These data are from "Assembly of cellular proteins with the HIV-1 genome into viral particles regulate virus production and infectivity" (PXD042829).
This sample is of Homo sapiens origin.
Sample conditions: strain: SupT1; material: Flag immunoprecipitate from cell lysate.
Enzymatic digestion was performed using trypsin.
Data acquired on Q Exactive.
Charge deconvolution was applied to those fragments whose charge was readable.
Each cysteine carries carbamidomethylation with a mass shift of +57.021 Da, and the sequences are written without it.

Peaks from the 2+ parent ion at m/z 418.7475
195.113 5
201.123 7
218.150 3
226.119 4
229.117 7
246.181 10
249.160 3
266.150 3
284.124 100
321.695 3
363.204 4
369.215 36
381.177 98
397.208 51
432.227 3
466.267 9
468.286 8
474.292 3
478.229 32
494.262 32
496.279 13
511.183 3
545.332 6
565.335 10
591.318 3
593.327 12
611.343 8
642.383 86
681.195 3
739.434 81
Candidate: PPPADIVK 0.99
Calculated mass: 835.4804 Da
Error: +0.1 ppm
Share of listed intensity explained: 84%
Bonds covered: 6 of 7
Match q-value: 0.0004
Organism: Homo sapiens
Residues whose order the peaks leave open: V7-K8
Fragment annotation:
ion	m/z
int(PAD)	284.124
int(PPAD)	381.177
y6	642.383
y7	739.434
int(PADI)	397.208
int(PPADI)	494.262
b5	478.229
int(PADIV)	496.279
int(PPADIV)	593.327
y2	246.181
y5	545.332
b2	195.113
b4	363.204
b6	591.318
y4	474.292
y6²⁺	321.695
int(PPA)	266.150